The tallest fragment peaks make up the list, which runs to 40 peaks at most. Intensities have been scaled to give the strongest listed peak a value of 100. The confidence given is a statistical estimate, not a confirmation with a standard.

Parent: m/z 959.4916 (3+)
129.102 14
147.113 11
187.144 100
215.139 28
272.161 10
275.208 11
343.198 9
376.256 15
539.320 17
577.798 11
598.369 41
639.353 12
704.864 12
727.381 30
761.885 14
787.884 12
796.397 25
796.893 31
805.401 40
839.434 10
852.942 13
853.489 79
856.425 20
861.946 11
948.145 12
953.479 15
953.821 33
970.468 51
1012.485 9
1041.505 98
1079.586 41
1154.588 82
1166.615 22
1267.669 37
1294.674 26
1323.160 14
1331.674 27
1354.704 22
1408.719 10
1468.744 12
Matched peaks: a2 at 187.14, y9 at 1041.51, y10 at 1154.59, b9 at 853.49, y8 at 970.47, b11 at 1079.59, b6 at 598.37, b16^2 at 805.40, y11 at 1267.67, parent-17^3 at 953.82, b16-17^2 at 796.89, y6 at 727.38, b2 at 215.14, y25^2 at 1331.67, b13 at 1294.67, b16-18^2 at 796.40, y12 at 1354.70, b12 at 1166.62, y7 at 856.43, y4 at 539.32, y3 at 376.26, y1-18 at 129.10, y25-17^2 at 1323.16, b15^2 at 761.89, b17-18^2 at 852.94, y13 at 1468.74, b14^2 at 704.86, y10^2 at 577.80, y1 at 147.11, b17^2 at 861.95, y2 at 275.21, b3 at 272.16, b14 at 1408.72, b4 at 343.20, y18^2 at 1012.49
Ranked matches: {"TIGAVRPSAPESQNNSLLANEGMYTKK": "secure, 99%"}
Formula: C122H202N36O42S
Monoisotopic mass: 2875.4498 Da
Source protein: beta-N-acetylhexosaminidase (Amuc_1032, B2UQX3)
Species: Akkermansia muciniphila
Measured neutral mass: 2875.453 Da
Residues whose order the peaks leave open: T1-I2, V5-R6, P7-A9, P10-E11, G22-M23

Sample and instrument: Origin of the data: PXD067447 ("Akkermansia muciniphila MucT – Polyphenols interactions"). Sample source (organism): Akkermansia muciniphila ATCC BAA-835. Sample conditions: strain: MucT (ATCC BAA-835); material: cells; medium: basal medium; treatment: vehicle control; time: 21 h. For digestion, trypsin was used. Fragment spectra were generated by HCD and measured on Orbitrap Exploris 480.